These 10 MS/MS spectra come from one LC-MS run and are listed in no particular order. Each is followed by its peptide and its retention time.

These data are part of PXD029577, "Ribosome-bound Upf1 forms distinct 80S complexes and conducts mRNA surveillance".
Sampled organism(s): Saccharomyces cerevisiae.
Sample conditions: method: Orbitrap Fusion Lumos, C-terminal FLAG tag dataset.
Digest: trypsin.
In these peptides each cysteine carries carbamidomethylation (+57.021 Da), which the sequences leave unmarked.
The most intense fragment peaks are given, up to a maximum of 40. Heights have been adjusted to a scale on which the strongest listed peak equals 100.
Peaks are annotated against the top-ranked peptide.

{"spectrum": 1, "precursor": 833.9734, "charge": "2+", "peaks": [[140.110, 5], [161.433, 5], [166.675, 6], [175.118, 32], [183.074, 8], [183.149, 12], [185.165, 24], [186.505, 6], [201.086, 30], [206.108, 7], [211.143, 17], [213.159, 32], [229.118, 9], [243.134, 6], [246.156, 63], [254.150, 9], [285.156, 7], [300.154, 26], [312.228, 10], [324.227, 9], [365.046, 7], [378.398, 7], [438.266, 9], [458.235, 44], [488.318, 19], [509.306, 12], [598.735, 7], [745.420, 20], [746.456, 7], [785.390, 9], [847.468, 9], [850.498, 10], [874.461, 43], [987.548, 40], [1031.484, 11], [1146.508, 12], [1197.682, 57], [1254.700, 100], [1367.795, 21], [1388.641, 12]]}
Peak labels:
ion	m/z
y1 +R	175.12
y4 +SII	488.32
y7 +AAD	745.42
y8 +E	874.46
y9 +I	987.55
y11 +PI	1197.68
y12 +G	1254.70
y13 +I	1367.80
b2 +EA	201.09
b3 +V	300.15
b2-H2O	183.07
int(PI-CO)	183.15
int(VI-CO)	185.17
int(PI)	211.14
int(VI)	213.16
int(IE)	243.13
int(PII)	324.23
Possible peptides:
#1 EAVIGPIIEAADSIIR - 99%
RT: 61.5 min

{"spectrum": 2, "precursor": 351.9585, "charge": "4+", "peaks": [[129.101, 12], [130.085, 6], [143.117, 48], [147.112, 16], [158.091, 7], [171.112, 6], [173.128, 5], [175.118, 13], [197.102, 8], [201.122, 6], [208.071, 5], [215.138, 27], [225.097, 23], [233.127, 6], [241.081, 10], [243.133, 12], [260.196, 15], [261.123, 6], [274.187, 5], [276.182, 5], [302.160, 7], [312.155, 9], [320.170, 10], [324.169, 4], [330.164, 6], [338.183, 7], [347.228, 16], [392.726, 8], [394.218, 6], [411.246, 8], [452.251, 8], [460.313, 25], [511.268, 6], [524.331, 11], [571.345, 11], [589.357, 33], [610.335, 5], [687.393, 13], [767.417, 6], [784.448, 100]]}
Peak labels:
ion	m/z
y1 +R	175.12
y2 +V	274.19
y3 +H	411.25
y4 +I	524.33
y5 +Y	687.39
y6 +P	784.45
y6++	392.73
b2 +IG	171.11
y1-NH3	158.09
y3-NH3	394.22
y6-NH3	767.42
a2	143.12
int(IS-CO)	173.13
int(SH-CO)	197.10
int(IS)	201.12
int(SH)	225.10
int(PY-CO)	233.13
int(PY)	261.12
int(ISH-H2O)	320.17
int(ISH)	338.18
int(HPYI)	511.27
int(PYIHV)	610.34
Possible peptides:
#1 IGIISHPYIHVR - 99%
RT: 30.5 min

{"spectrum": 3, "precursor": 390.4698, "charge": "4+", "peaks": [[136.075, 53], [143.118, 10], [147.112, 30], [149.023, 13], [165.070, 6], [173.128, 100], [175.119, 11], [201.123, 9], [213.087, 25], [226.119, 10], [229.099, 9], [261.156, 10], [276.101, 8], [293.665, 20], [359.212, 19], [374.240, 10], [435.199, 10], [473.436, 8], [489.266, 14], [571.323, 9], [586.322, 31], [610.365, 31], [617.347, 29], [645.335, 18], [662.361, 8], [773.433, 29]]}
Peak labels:
ion	m/z
y1 +K	147.11
y2 +N	261.16
y3 +L	374.24
y4 +D	489.27
y5 +P	586.32
y5++	293.67
b2 +SL	201.12
a2	173.13
int(PD)	213.09
int(YDR)	435.20
imm. Y	136.08
Possible peptides:
#1 SLYDRPLKPDLNK - 99%
RT: 26.1 min

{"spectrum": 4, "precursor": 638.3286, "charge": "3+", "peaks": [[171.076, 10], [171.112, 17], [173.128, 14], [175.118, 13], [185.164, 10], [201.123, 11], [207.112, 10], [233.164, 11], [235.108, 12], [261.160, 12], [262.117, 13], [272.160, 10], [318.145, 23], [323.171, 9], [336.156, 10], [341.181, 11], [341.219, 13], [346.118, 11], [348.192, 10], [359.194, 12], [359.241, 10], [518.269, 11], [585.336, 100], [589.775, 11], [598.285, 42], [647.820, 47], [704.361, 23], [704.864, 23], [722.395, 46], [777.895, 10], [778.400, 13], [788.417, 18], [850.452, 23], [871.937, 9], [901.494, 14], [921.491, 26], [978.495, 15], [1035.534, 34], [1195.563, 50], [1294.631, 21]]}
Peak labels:
ion	m/z
y1 +R	175.12
y3 +AL	359.24
y5 +PE	585.34
y6 +H	722.40
y7 +Q	850.45
y8 +A	921.49
y9 +N	1035.53
y9++	518.27
y10 +C	1195.56
y10++	598.29
y11 +V	1294.63
y11++	647.82
y12++ +L	704.36
y13++ +F	777.90
y15++ +TS	871.94
b2 +GI	171.11
b3 +T	272.16
b4 +S	359.19
y10-NH3++	589.78
b4-H2O	341.18
int(SF-CO)	207.11
int(FL-CO)	233.16
int(SF)	235.11
int(FL)	261.16
int(TSF-H2O)	318.15
int(TSF)	336.16
int(CNA)	346.12
int(SFL)	348.19
y12++ 13C	704.86
y13++ 13C	778.40
Possible peptides:
#1 GITSFLVCNAQHPEALR - 99%
RT: 40.8 min

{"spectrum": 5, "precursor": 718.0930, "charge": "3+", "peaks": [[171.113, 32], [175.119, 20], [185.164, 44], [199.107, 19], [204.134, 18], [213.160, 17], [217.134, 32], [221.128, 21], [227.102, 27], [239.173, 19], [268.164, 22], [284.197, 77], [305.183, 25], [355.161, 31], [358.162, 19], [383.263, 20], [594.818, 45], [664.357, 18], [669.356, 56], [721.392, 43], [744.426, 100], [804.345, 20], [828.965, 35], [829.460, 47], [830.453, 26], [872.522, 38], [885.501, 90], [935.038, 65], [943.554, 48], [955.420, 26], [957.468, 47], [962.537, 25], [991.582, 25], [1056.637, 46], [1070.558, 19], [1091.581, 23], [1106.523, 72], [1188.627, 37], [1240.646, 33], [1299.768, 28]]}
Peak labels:
ion	m/z
y3 +GTK	305.18
y8	744.43
y9 +K	872.52
y10 +A	943.55
y11 +L	1056.64
y13 +DK	1299.77
y16++ +DEI	828.97
y17++ +L	885.50
y18++ +V	935.04
y19++ +I	991.58
b2 +GI	171.11
b3 +I	284.20
b4 +V	383.26
int(IV-CO)	185.16
int(IV)	213.16
int(LDE)	358.16
y16++ 13C	829.46
Possible peptides:
#1 GIIVLDEIDKLAKPAASIGTK - 99%
RT: 49.5 min

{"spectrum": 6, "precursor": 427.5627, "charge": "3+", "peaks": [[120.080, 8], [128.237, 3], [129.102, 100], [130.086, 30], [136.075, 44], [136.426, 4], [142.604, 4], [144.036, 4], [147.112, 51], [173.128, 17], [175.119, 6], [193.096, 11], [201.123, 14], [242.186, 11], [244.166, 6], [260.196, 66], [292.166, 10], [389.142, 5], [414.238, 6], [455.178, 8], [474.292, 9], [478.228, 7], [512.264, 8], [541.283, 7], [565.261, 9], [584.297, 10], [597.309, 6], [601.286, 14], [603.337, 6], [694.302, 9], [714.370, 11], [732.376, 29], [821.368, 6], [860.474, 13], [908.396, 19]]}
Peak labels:
ion	m/z
y1 +K	147.11
y2 +L	260.20
y4 +VD	474.29
y5 +E	603.34
y6 +E	732.38
y7 +K	860.47
y10++ +SGY	584.30
b2 +IS	201.12
y1-H2O	129.10
y1-NH3	130.09
y2-H2O	242.19
y6-H2O	714.37
a2	173.13
int(YK)	292.17
int(GYKE)	478.23
imm. Y	136.08
Possible peptides:
#1 ISGYKEEVDLK - 99%
RT: 24.2 min

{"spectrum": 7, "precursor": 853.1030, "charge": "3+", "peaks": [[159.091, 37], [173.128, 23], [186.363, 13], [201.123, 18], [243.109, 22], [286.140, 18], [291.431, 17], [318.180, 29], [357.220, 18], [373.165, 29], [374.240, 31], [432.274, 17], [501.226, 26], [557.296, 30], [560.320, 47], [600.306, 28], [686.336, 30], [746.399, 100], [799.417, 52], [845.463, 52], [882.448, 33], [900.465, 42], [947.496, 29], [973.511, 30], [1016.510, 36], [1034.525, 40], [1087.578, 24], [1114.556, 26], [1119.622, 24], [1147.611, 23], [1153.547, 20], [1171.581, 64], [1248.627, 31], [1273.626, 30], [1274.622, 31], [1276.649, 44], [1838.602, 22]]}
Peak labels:
ion	m/z
y3 +QVK	374.24
y4 +W	560.32
y5 +W	746.40
y6 +V	845.46
y7 +Q	973.51
y8 +N	1087.58
y10 +DA	1273.63
b5	557.30
b6 +E	686.34
b7 +I	799.42
b8 +T	900.47
b10 +VD	1114.56
b11 +G	1171.58
y3-NH3	357.22
b8-H2O	882.45
int(TV-CO)	173.13
int(TV)	201.12
int(NQ)	243.11
int(DGL)	286.14
int(WW)	373.17
int(WWQ)	501.23
imm. W	159.09
y10 13C	1274.62
Possible peptides:
#1 KAELDEITVDGLDANQVWWQVK - 99%
RT: 50.7 min

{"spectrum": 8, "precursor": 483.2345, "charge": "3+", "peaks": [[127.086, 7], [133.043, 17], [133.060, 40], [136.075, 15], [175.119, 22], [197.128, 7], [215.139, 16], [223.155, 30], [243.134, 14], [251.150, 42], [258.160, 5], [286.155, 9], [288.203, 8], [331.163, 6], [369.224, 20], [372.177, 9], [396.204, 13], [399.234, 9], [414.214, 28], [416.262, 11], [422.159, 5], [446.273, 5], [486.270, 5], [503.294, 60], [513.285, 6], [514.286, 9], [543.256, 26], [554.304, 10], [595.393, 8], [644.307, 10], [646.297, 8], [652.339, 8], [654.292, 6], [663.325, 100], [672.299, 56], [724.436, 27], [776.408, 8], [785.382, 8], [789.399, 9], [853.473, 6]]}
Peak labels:
ion	m/z
y1 +R	175.12
y2 +L	288.20
y3 +Q	416.26
y4 +S	503.29
y5 +C	663.33
y6 +I	776.41
b2 +HI	251.15
b3 +Y	414.21
b4 +E	543.26
b5 +E	672.30
b6 +I	785.38
y3-NH3	399.23
y4-NH3	486.27
y5-NH3	646.30
b3-H2O	396.20
b5-H2O	654.29
a2	223.16
a5	644.31
int(YEE)	422.16
imm. C(cam)	133.04
imm. Y	136.08
Possible peptides:
#1 HIYEEICSQLR - 90%
Looks chimeric with: LEEILPPR, 2+, precursor 483.79. Ions: b2 243.13, y3 369.22, b3 372.18, y5 595.39, y6 724.44, y7 853.47
RT: 31.3 min

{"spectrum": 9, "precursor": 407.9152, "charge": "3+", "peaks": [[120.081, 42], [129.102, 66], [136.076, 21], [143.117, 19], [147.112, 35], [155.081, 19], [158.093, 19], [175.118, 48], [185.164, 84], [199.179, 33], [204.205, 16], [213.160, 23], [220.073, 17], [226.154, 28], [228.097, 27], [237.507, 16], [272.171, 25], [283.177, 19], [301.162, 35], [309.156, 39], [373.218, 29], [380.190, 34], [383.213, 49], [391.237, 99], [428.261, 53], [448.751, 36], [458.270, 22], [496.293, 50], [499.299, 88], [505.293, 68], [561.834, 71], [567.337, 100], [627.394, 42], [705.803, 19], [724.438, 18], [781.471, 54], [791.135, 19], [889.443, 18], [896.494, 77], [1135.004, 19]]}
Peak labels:
ion	m/z
y1 +R	175.12
y2 +P	272.17
y4 +GV	428.26
y5 +A	499.30
y6 +K	627.39
y8 +GP	781.47
y8++	391.24
y9 +D	896.49
y9++	448.75
y10++ +I	505.29
y11++ +L	561.83
b2 +VL	213.16
y1-NH3	158.09
a2	185.16
int(GP)	155.08
int(PK)	226.15
int(GPK)	283.18
Possible peptides:
#1 VLIDGPKAGVPR - 99%
RT: 25.1 min

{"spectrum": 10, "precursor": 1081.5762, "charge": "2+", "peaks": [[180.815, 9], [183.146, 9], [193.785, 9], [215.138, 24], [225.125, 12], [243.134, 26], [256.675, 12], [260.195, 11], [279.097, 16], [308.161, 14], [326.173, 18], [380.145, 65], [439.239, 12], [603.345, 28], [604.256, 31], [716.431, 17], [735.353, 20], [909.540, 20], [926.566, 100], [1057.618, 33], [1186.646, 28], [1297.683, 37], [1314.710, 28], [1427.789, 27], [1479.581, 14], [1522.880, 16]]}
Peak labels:
ion	m/z
y2 +IK	260.20
y5 +NQT	603.35
y6 +L	716.43
y8 +PL	926.57
y9 +M	1057.62
y10 +E	1186.65
y11 +Q	1314.71
y12 +L	1427.79
b2 +EL	243.13
b6	735.35
y8-NH3	909.54
y11-NH3	1297.68
y13-H2O	1522.88
b2-H2O	225.13
b3-H2O	326.17
b5-H2O	604.26
a2	215.14
int(YD)	279.10
int(TYD)	380.15
Possible peptides:
#1 ELTYDLLQEMPLLNQTIK - 99%
RT: 60.4 min